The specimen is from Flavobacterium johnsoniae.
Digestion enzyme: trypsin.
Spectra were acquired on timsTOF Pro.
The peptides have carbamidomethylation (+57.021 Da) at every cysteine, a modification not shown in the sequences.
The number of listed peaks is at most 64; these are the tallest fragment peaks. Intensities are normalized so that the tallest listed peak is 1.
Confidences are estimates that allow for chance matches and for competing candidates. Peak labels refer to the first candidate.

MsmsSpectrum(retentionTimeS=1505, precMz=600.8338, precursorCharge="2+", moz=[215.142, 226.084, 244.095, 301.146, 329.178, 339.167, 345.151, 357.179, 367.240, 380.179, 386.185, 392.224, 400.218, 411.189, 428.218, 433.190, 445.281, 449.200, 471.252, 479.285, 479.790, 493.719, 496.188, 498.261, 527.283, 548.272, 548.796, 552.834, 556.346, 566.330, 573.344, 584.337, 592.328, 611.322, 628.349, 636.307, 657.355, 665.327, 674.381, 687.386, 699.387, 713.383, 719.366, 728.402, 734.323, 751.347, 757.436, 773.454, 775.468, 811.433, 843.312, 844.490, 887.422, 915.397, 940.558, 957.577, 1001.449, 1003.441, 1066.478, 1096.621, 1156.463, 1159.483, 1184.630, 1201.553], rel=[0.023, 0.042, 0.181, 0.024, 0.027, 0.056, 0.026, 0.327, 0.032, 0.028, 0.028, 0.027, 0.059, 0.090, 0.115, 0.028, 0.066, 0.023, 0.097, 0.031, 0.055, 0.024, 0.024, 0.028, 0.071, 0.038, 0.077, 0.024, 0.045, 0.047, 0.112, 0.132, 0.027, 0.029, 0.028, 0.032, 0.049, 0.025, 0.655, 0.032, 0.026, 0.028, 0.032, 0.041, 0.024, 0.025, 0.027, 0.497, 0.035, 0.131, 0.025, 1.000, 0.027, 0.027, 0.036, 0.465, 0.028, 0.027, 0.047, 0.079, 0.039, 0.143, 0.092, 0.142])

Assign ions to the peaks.
mz,ion
445.281,y4
573.344,y5 +Q
674.381,y6 +T
773.454,y7 +V
844.490,y8 +A
957.577,y9 +I
479.285,y9^2+
244.095,b2 +NE
357.179,b3 +I
428.218,b4 +A
527.283,b5 +V
657.355,y6-17
940.558,y9-17
226.084,b2-18
339.167,b3-18
411.189,b4-17
329.178,a3
400.218,a4
592.328,p-17^2+

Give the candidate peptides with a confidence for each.
1. NEIAVTQAINK (confidence 99%)

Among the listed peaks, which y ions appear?
y4, y5, y6, y7, y8 and y9.